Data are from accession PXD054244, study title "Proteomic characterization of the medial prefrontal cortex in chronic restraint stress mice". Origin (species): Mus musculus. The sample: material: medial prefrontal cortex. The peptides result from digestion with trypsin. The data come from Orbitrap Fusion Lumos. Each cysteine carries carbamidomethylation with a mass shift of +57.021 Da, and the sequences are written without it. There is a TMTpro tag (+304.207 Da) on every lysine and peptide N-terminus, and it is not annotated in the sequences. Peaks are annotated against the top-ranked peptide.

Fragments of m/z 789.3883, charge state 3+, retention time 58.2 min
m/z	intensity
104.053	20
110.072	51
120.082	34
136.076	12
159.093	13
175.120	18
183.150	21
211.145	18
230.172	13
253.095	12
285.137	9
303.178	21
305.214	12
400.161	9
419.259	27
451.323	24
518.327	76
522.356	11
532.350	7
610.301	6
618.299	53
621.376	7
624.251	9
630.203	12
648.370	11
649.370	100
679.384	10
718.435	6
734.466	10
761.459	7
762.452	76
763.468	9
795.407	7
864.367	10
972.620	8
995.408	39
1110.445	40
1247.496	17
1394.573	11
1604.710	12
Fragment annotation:
m/z 175.120: y1+
m/z 303.178: y2+
m/z 618.299: y4+
m/z 864.367: y6+
m/z 995.408: y7+
m/z 1110.445: y8+
m/z 1247.496: y9+
m/z 624.251: y9++
m/z 1394.573: y10+
m/z 1604.710: y12+
m/z 419.259: b1+
m/z 518.327: b2+
m/z 649.370: b3+
m/z 762.452: b4+
m/z 621.376: a3+
m/z 183.150: int IP-CO
m/z 211.145: int IP
m/z 253.095: int HD
m/z 285.137: int FH
m/z 400.161: int FHD
m/z 610.301: int PIFHD
m/z 104.053: imm. M
m/z 110.072: imm. H
m/z 120.082: imm. F
m/z 159.093: imm. W
m/z 305.214: intact tag
Suggested sequence: NVMIPIFHDMMDWEQR 99%
Molecular formula: C99[13C]7H161N25[15N]2O28S3; Calculated mass: 2365.1342 Da; Intensity explained: 83%; Backbone bonds with an ion: 12 of 15; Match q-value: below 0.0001; Protein match: Dedicator of cytokinesis protein 4 (Dock4, P59764)